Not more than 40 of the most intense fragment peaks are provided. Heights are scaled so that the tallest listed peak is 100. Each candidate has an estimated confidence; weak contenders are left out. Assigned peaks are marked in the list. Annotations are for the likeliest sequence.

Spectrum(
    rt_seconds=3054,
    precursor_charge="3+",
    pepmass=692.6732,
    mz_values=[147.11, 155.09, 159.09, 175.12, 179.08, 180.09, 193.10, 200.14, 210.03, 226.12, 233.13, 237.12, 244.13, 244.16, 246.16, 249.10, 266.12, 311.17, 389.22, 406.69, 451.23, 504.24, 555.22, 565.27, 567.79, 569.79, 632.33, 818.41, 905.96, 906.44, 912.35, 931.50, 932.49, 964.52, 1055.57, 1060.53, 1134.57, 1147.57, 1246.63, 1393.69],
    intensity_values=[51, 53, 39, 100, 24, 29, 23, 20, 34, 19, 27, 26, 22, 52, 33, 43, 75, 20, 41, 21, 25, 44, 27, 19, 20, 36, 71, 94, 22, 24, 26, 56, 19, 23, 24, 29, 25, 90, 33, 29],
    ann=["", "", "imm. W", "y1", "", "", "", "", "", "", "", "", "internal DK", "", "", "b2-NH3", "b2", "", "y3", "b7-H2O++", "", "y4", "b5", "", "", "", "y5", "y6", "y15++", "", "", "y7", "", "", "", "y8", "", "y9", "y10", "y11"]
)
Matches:
1. HQSSDKFVSELWKDVDR [0.99]
Formula: C91H138N26O30
Theoretical neutral mass: 2075.0072 Da
Error: -4.5 ppm
Explained intensity: 56%
Taxon: Homo sapiens
Order not shown by the fragments: H1-Q2, S3-D5, V15-D16

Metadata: Source species: Homo sapiens. Sample details: clinical group: rheumatoid arthritis; material: CD8+ T cells; method: LC-MS/MS Q Exactive. Fragmentation was done with HCD.